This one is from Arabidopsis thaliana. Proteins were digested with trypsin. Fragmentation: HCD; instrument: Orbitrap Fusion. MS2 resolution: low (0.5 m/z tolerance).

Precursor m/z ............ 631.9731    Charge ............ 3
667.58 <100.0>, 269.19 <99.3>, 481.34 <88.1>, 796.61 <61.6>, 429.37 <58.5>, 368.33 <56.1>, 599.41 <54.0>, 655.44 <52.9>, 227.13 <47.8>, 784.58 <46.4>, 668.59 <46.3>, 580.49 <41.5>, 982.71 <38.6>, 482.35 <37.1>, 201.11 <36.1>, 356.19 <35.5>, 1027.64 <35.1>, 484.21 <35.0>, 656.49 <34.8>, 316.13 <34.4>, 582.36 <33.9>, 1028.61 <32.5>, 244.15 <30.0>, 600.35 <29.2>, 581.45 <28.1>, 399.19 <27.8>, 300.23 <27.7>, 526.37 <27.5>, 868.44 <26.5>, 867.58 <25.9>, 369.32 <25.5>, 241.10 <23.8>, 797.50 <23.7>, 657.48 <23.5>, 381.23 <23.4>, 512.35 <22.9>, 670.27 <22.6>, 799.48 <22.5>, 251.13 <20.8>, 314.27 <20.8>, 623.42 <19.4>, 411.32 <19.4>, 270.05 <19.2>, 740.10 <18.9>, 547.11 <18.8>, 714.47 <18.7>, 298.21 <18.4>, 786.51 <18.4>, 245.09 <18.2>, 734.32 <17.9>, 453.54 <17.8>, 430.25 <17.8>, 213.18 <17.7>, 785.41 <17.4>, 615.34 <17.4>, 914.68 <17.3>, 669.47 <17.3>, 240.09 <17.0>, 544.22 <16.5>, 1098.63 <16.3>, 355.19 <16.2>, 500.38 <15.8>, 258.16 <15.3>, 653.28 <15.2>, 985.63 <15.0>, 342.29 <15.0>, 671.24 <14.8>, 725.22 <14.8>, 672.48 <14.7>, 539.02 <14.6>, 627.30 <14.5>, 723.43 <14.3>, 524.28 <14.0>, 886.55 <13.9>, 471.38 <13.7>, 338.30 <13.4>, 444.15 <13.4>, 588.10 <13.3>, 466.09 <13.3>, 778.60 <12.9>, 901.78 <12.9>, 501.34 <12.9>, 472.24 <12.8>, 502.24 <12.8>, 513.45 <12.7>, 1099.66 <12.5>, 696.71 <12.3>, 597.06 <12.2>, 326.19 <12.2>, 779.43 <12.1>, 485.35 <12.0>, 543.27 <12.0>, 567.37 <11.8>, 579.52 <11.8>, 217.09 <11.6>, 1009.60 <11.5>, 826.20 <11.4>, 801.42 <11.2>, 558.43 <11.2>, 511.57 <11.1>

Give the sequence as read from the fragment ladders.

The precursor appears at m/z 631.9731 with charge 3+; its neutral mass is 1892.897 Da.

y ladder as read from the C-terminus, with water plus a proton (19.018) as the base:
y2 269.19: +250.17 = a gap that could be C + F, or C + M(+15.99), or H + L/I, or S + Y
y3 368.33: +99.14 = V
y4 481.34: +113.01 = L/I
y5 580.49: +99.15 = V
y6 667.58: +87.09 = S
y7 796.61: +129.03 = E
y8 867.58: +70.97 = A
y9 982.71: +115.13 = D
Delta mass, final y ion to intact peptide (MH+): 911.19 = a gap, not read here

b series | from N-terminus | start H+ (1.007):
b 314.27: +313.26 = a gap, not read here
b 429.37: +115.10 = D
b 526.37: +97.00 = P
b 655.44: +129.07 = E
b 784.58: +129.14 = E
b 1027.64: +243.06 = a gap that could be D + K/Q, or E + N, or G + W, or R + S
b 1098.63: +70.99 = A

From b 784.58, y 982.71 and the neutral mass: 127.62 = K/Q

Sequence with mass gaps: <313.26>DPEE(K/Q)DAESVLV<250.17>. Mass does not tell L from I, so L stands for either.

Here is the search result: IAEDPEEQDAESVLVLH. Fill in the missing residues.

- IAE: calculated 313.164, observed 313.26
- LH: calculated 250.143, observed 250.17
The peptide's calculated mass is 1892.900 Da.

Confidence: 99%
Fragment assignments: 269.19 = y2, 368.33 = y3, 481.34 = y4, 580.49 = y5, 667.58 = y6, 796.61 = y7, 867.58 = y8, 982.71 = y9, 314.27 = b3, 429.37 = b4, 526.37 = b5, 655.44 = b6, 784.58 = b7, 1027.64 = b9, 1098.63 = b10, 778.60 = y7-18, 411.32 = b4-18, 430.25 = b4 iso1, 482.35 = y4 iso1, 668.59 = y6 iso1, 785.41 = b7 iso1, 797.50 = y7 iso1, 1099.66 = b10 iso1